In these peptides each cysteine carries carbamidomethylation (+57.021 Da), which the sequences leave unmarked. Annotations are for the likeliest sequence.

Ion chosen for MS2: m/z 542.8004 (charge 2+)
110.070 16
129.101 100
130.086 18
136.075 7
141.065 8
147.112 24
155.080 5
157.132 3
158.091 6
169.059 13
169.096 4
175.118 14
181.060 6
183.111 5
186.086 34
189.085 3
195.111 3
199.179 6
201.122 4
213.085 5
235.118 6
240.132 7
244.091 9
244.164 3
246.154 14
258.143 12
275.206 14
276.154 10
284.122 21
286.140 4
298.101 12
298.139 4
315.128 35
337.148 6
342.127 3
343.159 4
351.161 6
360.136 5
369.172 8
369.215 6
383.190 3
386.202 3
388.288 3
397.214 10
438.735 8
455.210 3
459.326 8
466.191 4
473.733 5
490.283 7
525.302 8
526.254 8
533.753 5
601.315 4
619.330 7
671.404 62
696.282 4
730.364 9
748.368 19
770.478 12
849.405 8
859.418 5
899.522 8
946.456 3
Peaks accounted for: y1 +K (147.112), y2 +K (275.206), y3 +I (388.288), y4 +A (459.326), y6 +PD (671.404), y7 +V (770.478), y8 +E (899.522), b2 +AN (186.086), b3 +E (315.128), y1-H2O (129.101), y1-NH3 (130.086), b2-NH3 (169.059), b3-NH3 (298.101), a2 (158.091), internal-PDA (284.122), internal-NEV (343.159), internal-VPDA (383.190), internal-PDAIK (525.302)
Peptide call: ANEVPDAIKK
Assignment confidence: 0.99
Other contenders: none
Chemical formula: C47H81N13O16
Theoretical neutral mass: 1083.5924 Da
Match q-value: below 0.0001
Measured neutral mass: 1083.586 Da
Residues whose order the peaks leave open: A1-N2, P5-D6

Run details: The digest was prepared with trypsin. The measurements used Orbitrap Exploris 480 as the mass spectrometer and HCD for fragmentation.